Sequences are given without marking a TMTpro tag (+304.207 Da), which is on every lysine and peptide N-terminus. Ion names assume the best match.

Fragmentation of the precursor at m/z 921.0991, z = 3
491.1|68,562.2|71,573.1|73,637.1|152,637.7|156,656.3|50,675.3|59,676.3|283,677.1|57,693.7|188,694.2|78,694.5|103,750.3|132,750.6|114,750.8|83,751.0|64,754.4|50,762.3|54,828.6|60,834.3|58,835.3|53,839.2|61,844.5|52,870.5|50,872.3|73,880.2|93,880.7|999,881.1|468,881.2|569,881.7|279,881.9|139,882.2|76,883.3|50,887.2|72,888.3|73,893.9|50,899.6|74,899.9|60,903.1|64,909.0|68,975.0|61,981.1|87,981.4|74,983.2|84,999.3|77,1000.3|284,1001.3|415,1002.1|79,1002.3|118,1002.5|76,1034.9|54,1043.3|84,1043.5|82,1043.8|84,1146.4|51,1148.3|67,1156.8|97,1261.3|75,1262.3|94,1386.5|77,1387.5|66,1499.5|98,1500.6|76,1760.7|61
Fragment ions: 562.2 y4, 1001.3 y8, 1148.3 y9 +M[Oxidation], 1262.3 y10 +N, 1000.3 y16 2+, 1043.8 y17 2+ +S, 676.3 b3 +DQQ, 834.3 b5 +SA, 981.1 b6 +F, 637.1 b8 2+ +YE, 1386.5 b9 +I, 693.7 b9 2+, 1499.5 b10 +L, 750.3 b10 2+, 1760.7 b12 +NM[Oxidation], 880.7 b12 2+, 887.2 y7-NH3, 983.2 y8-H2O, 1387.5 b9 M+1, 1500.6 b10 M+1
Ranking:
1. DQQSAFYEILNM[Oxidation]PNLN[Deamidated]EEQ[Deamidated]R 0.50
2. DQQSAFYEILNM[Oxidation]PN[Deamidated]LNEEQ[Deamidated]R 0.10
The site of the modification is ambiguous.
Measured neutral mass: 2760.275 Da

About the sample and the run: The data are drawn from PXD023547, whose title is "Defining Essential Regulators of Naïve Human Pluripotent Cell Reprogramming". The sample was prepared from Homo sapiens. Recorded for this sample: material: pluripotent stem cell chromatin; extract: anti-PCGF3+5 chromatin immunoprecipitation (RIME). Peptides were produced with trypsin as the protease. The fragmentation method was CID, and the measurements were made on Orbitrap Fusion Lumos. Expect fragment mass errors of up to 0.5 m/z.